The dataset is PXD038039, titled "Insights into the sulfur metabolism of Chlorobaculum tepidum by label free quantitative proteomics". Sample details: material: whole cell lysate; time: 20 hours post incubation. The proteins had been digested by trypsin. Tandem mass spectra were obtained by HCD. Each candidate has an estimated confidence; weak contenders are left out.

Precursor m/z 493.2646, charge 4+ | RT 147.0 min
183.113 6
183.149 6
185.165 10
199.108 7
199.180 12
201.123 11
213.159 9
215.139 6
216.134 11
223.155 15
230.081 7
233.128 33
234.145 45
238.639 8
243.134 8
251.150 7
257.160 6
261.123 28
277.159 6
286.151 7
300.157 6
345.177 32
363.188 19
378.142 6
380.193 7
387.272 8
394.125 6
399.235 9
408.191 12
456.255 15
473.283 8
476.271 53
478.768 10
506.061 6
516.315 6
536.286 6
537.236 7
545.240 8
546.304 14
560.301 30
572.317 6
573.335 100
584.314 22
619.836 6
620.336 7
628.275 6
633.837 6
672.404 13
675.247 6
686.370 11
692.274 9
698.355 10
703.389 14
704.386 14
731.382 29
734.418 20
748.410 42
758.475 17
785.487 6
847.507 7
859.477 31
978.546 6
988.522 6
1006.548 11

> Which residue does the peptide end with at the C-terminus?
K, lysine.

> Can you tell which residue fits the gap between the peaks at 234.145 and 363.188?
The observed gap, 129.043, agrees with the residue mass of glutamate (E), 129.043.

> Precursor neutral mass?
With 1.00728 as the proton mass, (m/z − 1.00728) × 4 = 1969.029 Da.

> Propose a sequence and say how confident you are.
{"RELGQFKPYFEVLESK": "99%"}

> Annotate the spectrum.
y4: 476.271
y2: 234.145
internal-PY-CO: 233.128
y3-H2O: 345.177
b7: 859.477
b9^2: 560.301
b6: 731.382
internal-PY: 261.123
b5: 584.314
y3: 363.188
b4: 456.255
y6: 704.386
a6: 703.389
internal-PYF: 408.191
y6-H2O: 686.370
y2-H2O: 216.134
internal-VL-CO: 185.165
b8^2: 478.768
b11^2: 698.355
b3: 399.235
internal-VL: 213.159
y4^2: 238.639
internal-EL: 243.134
y10^2: 620.336
internal-PYFE: 537.236
b2: 286.151
internal-FKPY: 536.286
internal-ELG: 300.157
internal-EL-CO: 215.139
b10^2: 633.837

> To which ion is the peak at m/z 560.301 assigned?
That's b9^2 at m/z 560.301, in other words the first 9 residues (RELGQFKPY), charge 2+.

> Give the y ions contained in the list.
y2, y3, y4, y6 and y10.

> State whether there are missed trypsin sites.
The peptide has 1, after R1.

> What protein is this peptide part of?
Citramalate synthase (leuA-1, Q8KES0), residues 385 to 400.